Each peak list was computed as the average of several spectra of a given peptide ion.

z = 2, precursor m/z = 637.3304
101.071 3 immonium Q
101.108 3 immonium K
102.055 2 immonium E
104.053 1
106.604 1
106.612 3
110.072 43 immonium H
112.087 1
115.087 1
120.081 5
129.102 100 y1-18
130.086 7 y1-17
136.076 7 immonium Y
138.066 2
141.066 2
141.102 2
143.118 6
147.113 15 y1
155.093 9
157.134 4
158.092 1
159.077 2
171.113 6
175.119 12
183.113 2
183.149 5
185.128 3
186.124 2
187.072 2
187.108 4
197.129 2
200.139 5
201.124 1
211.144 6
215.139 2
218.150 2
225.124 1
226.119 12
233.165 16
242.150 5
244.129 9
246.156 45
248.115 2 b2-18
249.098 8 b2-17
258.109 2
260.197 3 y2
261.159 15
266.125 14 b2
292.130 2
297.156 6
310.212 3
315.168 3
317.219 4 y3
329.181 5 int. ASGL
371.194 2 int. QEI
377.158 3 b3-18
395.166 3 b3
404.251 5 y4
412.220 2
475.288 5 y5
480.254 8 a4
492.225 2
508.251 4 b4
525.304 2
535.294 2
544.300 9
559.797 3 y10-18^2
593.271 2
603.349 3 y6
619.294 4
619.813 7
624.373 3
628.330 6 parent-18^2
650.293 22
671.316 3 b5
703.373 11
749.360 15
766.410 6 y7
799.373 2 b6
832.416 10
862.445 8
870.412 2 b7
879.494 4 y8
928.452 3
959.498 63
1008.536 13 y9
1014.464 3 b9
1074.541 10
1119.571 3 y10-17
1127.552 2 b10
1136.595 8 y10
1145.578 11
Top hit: HQEIYQASGLK (99%)
PTMs: none | Explained intensity: 43% | Protein: Molybdenum cofactor guanylyltransferase (mobA, P32173) | Protein's organism: Escherichia coli | Residues whose order the peaks leave open: none

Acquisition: This one is from Escherichia coli. Fragmentation = HCD.